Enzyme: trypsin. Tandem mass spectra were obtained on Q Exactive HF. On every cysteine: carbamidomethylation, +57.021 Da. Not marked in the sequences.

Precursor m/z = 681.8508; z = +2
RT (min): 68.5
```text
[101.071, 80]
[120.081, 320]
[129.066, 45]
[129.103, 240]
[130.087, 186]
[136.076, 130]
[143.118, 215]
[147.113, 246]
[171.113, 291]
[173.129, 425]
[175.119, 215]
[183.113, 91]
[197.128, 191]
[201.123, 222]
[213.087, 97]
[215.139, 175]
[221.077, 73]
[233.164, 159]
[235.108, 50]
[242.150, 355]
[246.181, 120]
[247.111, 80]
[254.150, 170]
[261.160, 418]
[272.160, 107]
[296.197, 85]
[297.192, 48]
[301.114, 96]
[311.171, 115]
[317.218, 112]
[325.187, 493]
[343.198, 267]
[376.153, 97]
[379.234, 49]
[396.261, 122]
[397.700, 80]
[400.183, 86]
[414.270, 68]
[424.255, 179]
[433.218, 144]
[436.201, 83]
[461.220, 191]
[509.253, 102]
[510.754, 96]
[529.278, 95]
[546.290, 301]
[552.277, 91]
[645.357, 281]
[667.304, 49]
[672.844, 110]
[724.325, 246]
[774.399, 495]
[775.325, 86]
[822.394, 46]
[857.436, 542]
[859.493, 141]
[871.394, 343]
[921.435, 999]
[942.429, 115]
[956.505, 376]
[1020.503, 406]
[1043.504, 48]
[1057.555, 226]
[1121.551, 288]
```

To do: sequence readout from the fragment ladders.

Precursor: m/z 681.8508; charge: 2+; neutral mass: 1361.687 Da.

Starting from water plus a proton (19.018), the y series reads from the C-terminus:
y1 147.113: +128.095 = K
y2 246.181: +99.068 = V
y3 317.218: +71.037 = A
y5 546.290: +229.072 = tentatively D + N, order unknown
y6 645.357: +99.067 = V
y7 774.399: +129.042 = E
y8 921.435: +147.036 = M(+15.99)
y9 1020.503: +99.068 = V
y10 1121.551: +101.048 = T
Remainder from the last y ion to MH+: 241.14 = tentatively L/I + Q, order unknown

Stepping through the b ions from the N-terminus, beginning from a proton (1.007):
b 129.066: +128.059 = tentatively Q, or A + G, order unknown
b 242.150: +113.084 = L/I
b 343.198: +101.048 = T

Partial sequence: [gap 128.059]LTVM(+15.99)EV[gap 229.072]AVK. L stands for leucine or isoleucine, which have the same mass.

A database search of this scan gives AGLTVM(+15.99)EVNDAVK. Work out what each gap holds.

AG weighs 128.059, for the gap of 128.059.
ND weighs 229.070, for the gap of 229.072.
The whole peptide comes to 1361.686 Da, against 1361.687 measured.

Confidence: 0.99
Peak labels:
921.435	y8
857.436	y8-CH4SO
774.399	y7
325.187	b4-H2O
173.129	TV-CO internal
1020.503	y9
956.505	y9-CH4SO
242.150	b3
546.290	y5
171.113	GL internal
1121.551	y10
645.357	y6
343.198	b4
147.113	y1
129.103	y1-H2O
1057.555	y10-CH4SO
201.123	TV internal
143.118	GL-CO internal
197.128	LT-H2O internal
461.220	y8 2+
130.087	y1-NH3
424.255	b5-H2O
215.139	LT internal
254.150	GLT-H2O internal
246.181	y2
317.218	y3
672.844	p-H2O 2+
272.160	GLT internal
376.153	VM(+15.99)E internal
510.754	y9 2+
301.114	NDA internal
552.277	y10-H2O 2+
183.113	TV-H2O internal
400.183	VNDA internal
101.071	a2
247.111	VM(+15.99) internal
129.066	b2